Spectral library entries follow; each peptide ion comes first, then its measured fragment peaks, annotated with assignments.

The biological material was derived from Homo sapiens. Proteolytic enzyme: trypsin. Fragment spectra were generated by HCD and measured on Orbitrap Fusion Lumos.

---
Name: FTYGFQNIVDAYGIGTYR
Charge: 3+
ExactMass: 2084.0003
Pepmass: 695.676
mzs: [175.119,176.107,200.139,207.113,215.103,221.129,228.134,243.109,249.124,276.134,286.141,321.156,338.183,372.672,394.178,429.694,430.190,439.232,442.230,463.725,469.211,472.240,478.243,479.232,486.237,496.252,560.284,570.286,588.284,591.312,598.270,609.337,616.279,633.307,649.337,666.358,723.349,726.333,744.338,754.375,813.378,824.382,829.421,840.371,841.359,858.379,867.453,872.484,900.459,929.505,937.438,938.462,953.454,954.442,971.464,997.481,1015.484,1070.531,1096.537,1114.552,1185.558,1238.585,1239.582,1256.591]
intensities: [9,5,5,4,8,9,3,4,9,4,4,4,4,4,4,5,3,8,3,3,5,6,3,3,5,59,4,4,4,3,5,20,7,4,4,100,5,4,9,8,3,3,45,7,14,26,7,3,31,5,4,3,8,10,20,4,84,3,3,40,7,3,4,5]
annotation: ["y1",null,"internal NI-28",null,"internal VD","a2","internal NI","internal QN","b2","internal FQ","internal VDA","y2-17","y2",null,"b3-18",null,null,"y3","internal NIVD",null,"b4",null,"y4-18",null,null,"y4",null,null,"a5",null,"b5-18","y5","b5",null,"y6-17","y6",null,"b6-18","b6",null,null,null,"y7","b7-18","b7-17","b7",null,null,"y8",null,null,null,"b8-18","b8-17","b8","y9-18","y9","b9","y10-18","y10","b10","b11-18","b11-18 13C","b11"]
Match probability: 99%

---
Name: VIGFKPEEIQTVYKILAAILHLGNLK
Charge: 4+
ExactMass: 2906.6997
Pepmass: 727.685
mzs: [185.165,213.160,244.166,270.182,292.167,328.152,341.207,380.723,389.256,397.750,416.242,417.250,431.263,544.348,581.872,612.838,638.414,647.354,660.407,674.647,674.898,675.148,681.406,702.462,702.939,703.170,703.428,723.184,723.432,723.684,723.933,783.992,788.464,794.490,831.165,831.491,833.524,860.489,873.498,883.514,884.050,884.546,899.193,900.494,907.573,914.529,929.477,936.887,948.080,965.555,978.610,1001.078,1002.558,1013.568,1049.646,1057.618,1124.474,1162.730,1182.190,1237.555,1242.677,1275.812,1341.739,1504.803]
intensities: [100,39,12,22,19,12,33,19,17,21,16,12,34,46,13,17,23,20,13,20,30,28,87,25,29,23,23,14,24,25,25,48,53,52,18,36,15,14,16,13,32,42,73,47,25,22,15,13,23,13,33,32,13,42,44,24,19,40,64,13,15,20,22,17]
annotation: ["a2","b2",null,"b3","internal YK",null,"y6^2",null,"a4","y7^2",null,"b4","y4","y5","y11^2","b11-18^2","y12^2",null,null,"y24^4","y24^4 13C","y24^4 13C2","y6","y13^2",null,null,null,"precursor-18^4","precursor-17^4","precursor-17^4 13C","precursor-17^4 13C2","y14^2","y21^3","y7","y22^3",null,"y15^2",null,"b15^2","b24^3","y16^2","y16^2 13C","y24^3",null,"y8",null,null,"y25^3","y17^2","b17^2","y9","b18^2",null,"b9","y10","b19^2",null,"y11","y21^2",null,"b11","y12","b12","b13"]
Match probability: 99%